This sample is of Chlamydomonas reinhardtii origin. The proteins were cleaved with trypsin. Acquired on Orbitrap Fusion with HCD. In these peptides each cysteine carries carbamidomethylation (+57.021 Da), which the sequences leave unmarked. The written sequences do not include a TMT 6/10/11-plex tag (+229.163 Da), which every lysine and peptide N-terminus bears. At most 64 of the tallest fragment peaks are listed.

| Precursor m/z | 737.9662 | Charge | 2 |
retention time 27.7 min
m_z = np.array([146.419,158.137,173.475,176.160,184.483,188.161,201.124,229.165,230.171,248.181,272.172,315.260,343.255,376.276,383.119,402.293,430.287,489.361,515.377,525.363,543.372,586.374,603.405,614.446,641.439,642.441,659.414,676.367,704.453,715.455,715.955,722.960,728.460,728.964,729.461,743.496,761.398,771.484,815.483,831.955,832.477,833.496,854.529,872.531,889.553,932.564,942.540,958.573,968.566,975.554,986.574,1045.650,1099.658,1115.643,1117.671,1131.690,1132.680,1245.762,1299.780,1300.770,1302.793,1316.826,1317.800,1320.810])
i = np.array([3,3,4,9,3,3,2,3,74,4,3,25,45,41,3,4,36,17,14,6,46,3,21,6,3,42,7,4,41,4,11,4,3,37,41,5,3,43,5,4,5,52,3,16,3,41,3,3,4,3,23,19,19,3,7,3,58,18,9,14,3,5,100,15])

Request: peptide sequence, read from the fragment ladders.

The precursor appears at m/z 737.9662 with charge 2+; its neutral mass is 1473.918 Da.

y-ion series, C-terminus onward, starting at 19.018 (water plus a proton):
y1 376.276: +357.258 = K(+229.16)
y2 489.361: +113.085 = L/I
y3 603.405: +114.044 = N
y4 704.453: +101.048 = T
y5 833.496: +129.043 = E
y6 932.564: +99.068 = V
y7 1045.650: +113.086 = L/I
y8 1132.680: +87.030 = S
The whole peptide (MH+) lies 342.25 above the last y ion, matching L/I with the terminal +229.16

b series, reading in from the N-terminus, initial value a proton (1.007):
b1 343.255: +342.248 = L/I with the terminal +229.16
b2 430.287: +87.032 = S
b3 543.372: +113.085 = L/I
b4 642.441: +99.069 = V
b5 771.484: +129.043 = E
b6 872.531: +101.047 = T
b7 986.574: +114.043 = N
b8 1099.658: +113.084 = L/I
Remaining mass between the last b ion and MH+ - H2O: 357.26 = K(+229.16)

Calculated mass 1473.917 Da; matched peptide LSLVETNLK. Note that the steps do not separate L from I.

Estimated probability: 0.99
Peak assignments: cleaved tag at 230.171 | y8 at 1132.680 | y5 at 833.496 | b3 at 543.372 | b1 at 343.255 | b5 at 771.484 | b4 at 642.441 | y4 at 704.453 | y1 at 376.276 | prec-NH3^2 at 729.461 | y6 at 932.564 | prec-H2O^2 at 728.964 | b2 at 430.287 | a1 at 315.260 | b7 at 986.574 | y3 at 603.405 | b8 at 1099.658 | y7 at 1045.650 | y2 at 489.361 | b6 at 872.531 | a3 at 515.377 | a4 at 614.446 | b3-H2O at 525.363 | y5-H2O at 815.483 | b7-H2O at 968.566 | a2 at 402.293 | b6-H2O at 854.529 | y3-NH3 at 586.374 | SL internal at 201.124